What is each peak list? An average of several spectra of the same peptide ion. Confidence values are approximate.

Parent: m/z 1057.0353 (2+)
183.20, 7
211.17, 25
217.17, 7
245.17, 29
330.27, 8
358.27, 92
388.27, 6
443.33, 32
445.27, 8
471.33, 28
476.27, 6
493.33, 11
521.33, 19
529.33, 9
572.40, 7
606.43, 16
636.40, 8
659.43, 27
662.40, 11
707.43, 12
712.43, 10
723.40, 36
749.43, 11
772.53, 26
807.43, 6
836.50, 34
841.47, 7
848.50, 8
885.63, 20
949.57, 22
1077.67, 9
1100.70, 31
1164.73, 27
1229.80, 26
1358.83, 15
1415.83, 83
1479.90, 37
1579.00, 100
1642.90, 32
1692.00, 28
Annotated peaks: 388.27 [y3+ +VNR]; 636.40 [y5+ +TM[Oxidation]]; 723.40 [y6+ +S]; 836.50 [y7+ +I]; 1077.67 [y9+ +QI]; 1164.73 [y10+ +S]; 1479.90 [y13+ +GEE]; 1642.90 [y14+ +Y]; 211.17 [b2+ +LP]; 358.27 [b3+ +F]; 471.33 [b4+ +I]; 1579.00 [b14+]; 183.20 [a2+]; 330.27 [a3+]; 443.33 [a4+]; 606.43 [a5+]; 949.57 [b8+ or y8+]
Suggested sequence: LPFIYGEESQIISTM[Oxidation]VNR (99%)
Modifications: oxidation on M15
Monoisotopic mass: 2112.0561 Da
Species: Rattus norvegicus
Order taken from the database: L1-P2, G6-E8, Q10-I11, V16-R18

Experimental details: Sample source (organism): Rattus norvegicus. Method used for fragmentation: CID. Fragment masses are of low resolution, good to about 0.5 m/z.